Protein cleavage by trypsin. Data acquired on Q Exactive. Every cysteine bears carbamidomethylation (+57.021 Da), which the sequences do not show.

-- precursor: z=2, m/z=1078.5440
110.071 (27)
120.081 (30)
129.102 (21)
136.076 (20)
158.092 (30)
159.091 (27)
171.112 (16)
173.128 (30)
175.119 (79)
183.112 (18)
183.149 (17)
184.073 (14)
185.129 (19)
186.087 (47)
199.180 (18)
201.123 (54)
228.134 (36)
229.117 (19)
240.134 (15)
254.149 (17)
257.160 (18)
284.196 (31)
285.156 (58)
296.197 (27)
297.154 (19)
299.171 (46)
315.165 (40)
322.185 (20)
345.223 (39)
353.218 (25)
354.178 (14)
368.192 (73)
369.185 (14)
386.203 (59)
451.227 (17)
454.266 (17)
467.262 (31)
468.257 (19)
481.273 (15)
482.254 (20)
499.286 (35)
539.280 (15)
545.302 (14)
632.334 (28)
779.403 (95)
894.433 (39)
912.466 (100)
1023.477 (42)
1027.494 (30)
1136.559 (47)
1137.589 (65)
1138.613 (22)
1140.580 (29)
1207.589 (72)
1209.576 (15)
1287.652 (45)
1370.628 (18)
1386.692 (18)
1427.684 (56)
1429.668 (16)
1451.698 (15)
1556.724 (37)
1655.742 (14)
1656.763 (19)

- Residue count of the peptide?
  Number of residues: 19.

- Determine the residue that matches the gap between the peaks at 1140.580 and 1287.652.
  Difference 147.072, in line with phenylalanine (F) (residue mass 147.068).

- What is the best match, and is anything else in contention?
  1) LLGADNWVFLDGPAHVEFR [very strong, 99%]

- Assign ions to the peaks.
  110.071 -> Imm-H | 120.081 -> Imm-F | 158.092 -> y1-17 | 159.091 -> Imm-W | 175.119 -> y1 | 199.180 -> a2 | 284.196 -> b3 | 322.185 -> y2 | 451.227 -> y3 | 912.466 -> y8 | 1027.494 -> y9 | 1140.580 -> y10 | 1287.652 -> y11 | 1386.692 -> y12

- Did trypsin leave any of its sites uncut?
  No missed sites.

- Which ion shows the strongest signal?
  The ion at m/z 912.466 is y8, corresponding to the last 8 residues (GPAHVEFR), charge 1+.

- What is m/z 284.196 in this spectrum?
  It is b3 at m/z 284.196: the first 3 residues (LLG), charge 1+.